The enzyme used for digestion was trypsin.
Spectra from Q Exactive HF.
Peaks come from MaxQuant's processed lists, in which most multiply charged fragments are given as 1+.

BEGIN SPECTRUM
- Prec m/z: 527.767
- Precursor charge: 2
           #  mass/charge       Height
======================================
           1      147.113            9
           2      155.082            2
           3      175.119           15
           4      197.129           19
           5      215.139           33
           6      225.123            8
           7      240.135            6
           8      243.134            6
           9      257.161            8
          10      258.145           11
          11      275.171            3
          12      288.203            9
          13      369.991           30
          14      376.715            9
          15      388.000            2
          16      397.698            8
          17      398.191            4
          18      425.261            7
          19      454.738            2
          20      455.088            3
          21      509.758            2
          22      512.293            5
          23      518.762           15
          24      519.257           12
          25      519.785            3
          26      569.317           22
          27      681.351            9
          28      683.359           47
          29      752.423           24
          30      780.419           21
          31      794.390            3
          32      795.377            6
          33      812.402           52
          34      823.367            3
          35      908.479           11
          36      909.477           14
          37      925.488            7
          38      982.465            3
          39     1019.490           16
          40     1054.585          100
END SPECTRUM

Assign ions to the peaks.
y_1+ +R 175.119; y_2+ +I 288.203; y_3+ +H 425.261; y_4+ +S 512.293; y_5+ +G 569.317; y_6+ +N 683.359; y_7+ +E 812.402; y_8+ +L 925.488; b_2+ +EL 243.134; y_7-H2O+ 794.390; y_7-NH3+ 795.377; y_7-H2O++ 397.698; y_7-NH3++ 398.191; b_2-H2O+ 225.123; a_2+ 215.139; precursor-H2O++ 518.762; precursor-NH3++ 519.257

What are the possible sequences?
#1 ELENGSHIR, probability 0.99

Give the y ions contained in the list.
y1, y2, y3, y4, y5, y6, y7 and y8.

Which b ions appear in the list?
b2.

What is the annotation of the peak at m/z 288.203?
m/z 288.203 = y_2+; the last 2 residues (IR), charge 1+.